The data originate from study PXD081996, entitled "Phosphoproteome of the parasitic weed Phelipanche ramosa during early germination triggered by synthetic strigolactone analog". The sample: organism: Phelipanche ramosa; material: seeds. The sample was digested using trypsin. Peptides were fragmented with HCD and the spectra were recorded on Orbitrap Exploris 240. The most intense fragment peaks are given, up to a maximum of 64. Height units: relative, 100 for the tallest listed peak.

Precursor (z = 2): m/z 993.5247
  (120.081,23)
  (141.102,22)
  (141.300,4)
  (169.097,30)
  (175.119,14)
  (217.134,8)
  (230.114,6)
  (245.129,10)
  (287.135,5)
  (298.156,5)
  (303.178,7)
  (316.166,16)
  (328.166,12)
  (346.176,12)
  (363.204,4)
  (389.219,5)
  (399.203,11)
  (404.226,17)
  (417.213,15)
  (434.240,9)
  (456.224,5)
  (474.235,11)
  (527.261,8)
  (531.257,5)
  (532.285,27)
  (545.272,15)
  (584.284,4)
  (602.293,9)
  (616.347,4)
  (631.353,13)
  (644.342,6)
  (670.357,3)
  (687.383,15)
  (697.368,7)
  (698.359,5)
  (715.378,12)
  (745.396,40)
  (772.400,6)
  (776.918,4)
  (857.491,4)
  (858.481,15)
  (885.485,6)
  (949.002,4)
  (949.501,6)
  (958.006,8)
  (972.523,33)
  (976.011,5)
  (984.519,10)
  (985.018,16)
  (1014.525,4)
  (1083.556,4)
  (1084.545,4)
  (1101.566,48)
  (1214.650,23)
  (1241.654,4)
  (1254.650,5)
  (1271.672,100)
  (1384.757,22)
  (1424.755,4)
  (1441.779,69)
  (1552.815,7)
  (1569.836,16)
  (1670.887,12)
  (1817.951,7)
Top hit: APFTQGLGLENINVQTQR (almost certain, 99%)
Modified residues: none
Formula: C86H140N26O28
Monoisotopic mass: 1985.0330 Da
Mass error: +0.9 ppm
Explained intensity: 95%
Order taken from the database: none
Peak identities:
120.081	imm(F)
141.102	a2
169.097	b2
175.119	y1
217.134	int PF-CO
230.114	int TQ
245.129	int PF
287.135	int TQG
298.156	b3-H2O
303.178	y2
316.166	b3
328.166	int PFT-H2O
346.176	int PFT
389.219	a4
399.203	b4-H2O
404.226	y3
417.213	b4
474.235	int PFTQ
527.261	b5-H2O
531.257	int PFTQG
532.285	y4
545.272	b5
584.284	b6-H2O
602.293	b6
631.353	y5
644.342	int PFTQGL
687.383	a7
697.368	b7-H2O
715.378	b7
745.396	y6
772.400	b8
857.491	a9
858.481	y7
885.485	b9
949.002	y17-H2O++
949.501	y17-NH3++
958.006	y17++
972.523	y8
984.519	parent-H2O++
985.018	parent-NH3++
1014.525	b10
1083.556	y9-H2O
1084.545	y9-NH3
1101.566	y9
1214.650	y10
1241.654	b12
1254.650	y11-NH3
1271.672	y11
1384.757	y12
1424.755	y13-NH3
1441.779	y13
1552.815	y14-NH3
1569.836	y14
1670.887	y15
1817.951	y16